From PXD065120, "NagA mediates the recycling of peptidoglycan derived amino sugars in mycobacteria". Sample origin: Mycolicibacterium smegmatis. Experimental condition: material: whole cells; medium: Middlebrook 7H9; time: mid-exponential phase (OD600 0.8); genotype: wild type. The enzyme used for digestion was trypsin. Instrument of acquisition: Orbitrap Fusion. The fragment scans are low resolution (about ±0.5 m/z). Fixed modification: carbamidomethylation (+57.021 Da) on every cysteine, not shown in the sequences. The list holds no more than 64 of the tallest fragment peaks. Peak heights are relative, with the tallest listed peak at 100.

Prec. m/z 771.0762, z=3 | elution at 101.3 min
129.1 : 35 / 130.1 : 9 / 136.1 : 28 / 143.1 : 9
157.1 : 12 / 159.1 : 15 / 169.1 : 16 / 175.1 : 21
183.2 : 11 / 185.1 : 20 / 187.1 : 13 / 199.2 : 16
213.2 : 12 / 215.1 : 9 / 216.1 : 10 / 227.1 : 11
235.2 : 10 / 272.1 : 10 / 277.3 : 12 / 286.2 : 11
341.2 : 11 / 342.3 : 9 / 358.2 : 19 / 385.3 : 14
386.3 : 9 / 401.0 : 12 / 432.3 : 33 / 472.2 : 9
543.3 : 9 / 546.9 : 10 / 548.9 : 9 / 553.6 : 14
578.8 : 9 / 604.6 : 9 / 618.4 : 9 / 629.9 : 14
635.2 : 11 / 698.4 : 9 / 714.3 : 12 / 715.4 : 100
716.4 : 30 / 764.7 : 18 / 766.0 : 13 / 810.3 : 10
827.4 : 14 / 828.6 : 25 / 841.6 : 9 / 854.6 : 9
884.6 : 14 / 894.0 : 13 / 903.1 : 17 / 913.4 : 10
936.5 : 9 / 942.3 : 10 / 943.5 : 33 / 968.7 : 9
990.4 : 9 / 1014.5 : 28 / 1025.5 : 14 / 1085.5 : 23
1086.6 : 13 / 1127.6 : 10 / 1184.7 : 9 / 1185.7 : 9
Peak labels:
y_1-H2O: 157.1
y_1: 175.1
b_2-NH3: 199.2
b_2: 216.1
y_3-NH3 or y_7++: 358.2
y_4: 432.3
y_9++: 472.2
b_11++: 543.3
y_6: 618.4
y_7-NH3: 698.4
y_7: 715.4
y_7 isotope: 716.4
y_8: 828.6
y_9: 943.5
y_10: 1014.5
b_11: 1085.5
b_11 isotope: 1086.6
y_11: 1127.6
b_12: 1184.7
Best match: SKAPTSDLIGDVLADLPADGVTR - 99%
Mods: none | Chemical formula: C99H167N27O36 | Theoretical neutral mass: 2310.2067 Da | Matched intensity: 43% | Bond coverage: 10 of 22 | Source protein: Nuclease SbcCD subunit D (MSMEG_5004, A0R267) | Position in protein: 133-155 | Protein's organism: Mycolicibacterium smegmatis | Measured neutral mass: 2310.207 Da